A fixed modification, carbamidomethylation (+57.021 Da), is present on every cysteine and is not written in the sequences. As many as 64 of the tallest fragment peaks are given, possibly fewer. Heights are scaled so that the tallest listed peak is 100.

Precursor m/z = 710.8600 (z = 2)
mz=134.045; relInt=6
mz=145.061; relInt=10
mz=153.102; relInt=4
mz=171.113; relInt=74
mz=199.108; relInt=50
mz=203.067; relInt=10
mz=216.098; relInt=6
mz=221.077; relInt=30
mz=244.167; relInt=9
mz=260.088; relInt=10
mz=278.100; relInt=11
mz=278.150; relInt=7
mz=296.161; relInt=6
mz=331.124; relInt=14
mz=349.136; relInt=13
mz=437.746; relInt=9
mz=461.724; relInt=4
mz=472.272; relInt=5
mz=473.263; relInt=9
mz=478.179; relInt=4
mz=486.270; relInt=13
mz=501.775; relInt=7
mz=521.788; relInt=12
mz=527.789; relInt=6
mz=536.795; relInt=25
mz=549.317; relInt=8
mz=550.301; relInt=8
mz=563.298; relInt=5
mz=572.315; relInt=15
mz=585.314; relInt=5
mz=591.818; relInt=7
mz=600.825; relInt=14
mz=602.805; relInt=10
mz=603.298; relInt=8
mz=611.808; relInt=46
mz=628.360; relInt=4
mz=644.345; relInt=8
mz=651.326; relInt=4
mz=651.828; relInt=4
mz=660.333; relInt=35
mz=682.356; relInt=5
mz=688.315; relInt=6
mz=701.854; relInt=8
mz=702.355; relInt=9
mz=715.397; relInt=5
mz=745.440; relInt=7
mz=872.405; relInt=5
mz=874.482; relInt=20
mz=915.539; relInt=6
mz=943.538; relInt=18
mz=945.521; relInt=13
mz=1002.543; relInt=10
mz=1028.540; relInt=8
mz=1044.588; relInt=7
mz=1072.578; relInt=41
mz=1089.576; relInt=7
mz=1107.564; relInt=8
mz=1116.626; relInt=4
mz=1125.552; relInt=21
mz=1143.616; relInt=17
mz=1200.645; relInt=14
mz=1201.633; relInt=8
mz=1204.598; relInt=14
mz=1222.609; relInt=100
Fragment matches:
134.045	y1
221.077	y2
278.100	y3
349.136	y4
478.179	y5
688.315	y7
872.405	y9
1125.552	y11
1222.609	y12
611.808	y12++
660.333	y13++
199.108	b2
296.161	b3
549.317	b5
943.538	b9
472.272	b9++
1072.578	b10
536.795	b10++
1143.616	b11
572.315	b11++
1200.645	b12
600.825	b12++
644.345	b13++
203.067	y2-H2O
260.088	y3-H2O
331.124	y4-H2O
1204.598	y12-H2O
602.805	y12-H2O++
603.298	y12-NH3++
651.326	y13-H2O++
651.828	y13-NH3++
278.150	b3-H2O
628.360	b6-H2O
715.397	b7-H2O
527.789	b10-H2O++
591.818	b12-H2O++
171.113	a2
915.539	a9
1044.588	a10
701.854	p-H2O++
702.355	p-NH3++
145.061	int. GS
216.098	int. AGS
Proposed peptide: TPPPRPSPLEAGSD
Reliability: near certain, 99%
Elemental formula: C61H97N17O22
Monoisotopic mass: 1419.6994 Da
Explained intensity: 80%
Measured neutral mass: 1419.705 Da
Residues whose order the peaks leave open: P4-R5, P6-S7, P8-L9

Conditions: The sample comes from Homo sapiens. Note that fragmentation was by HCD.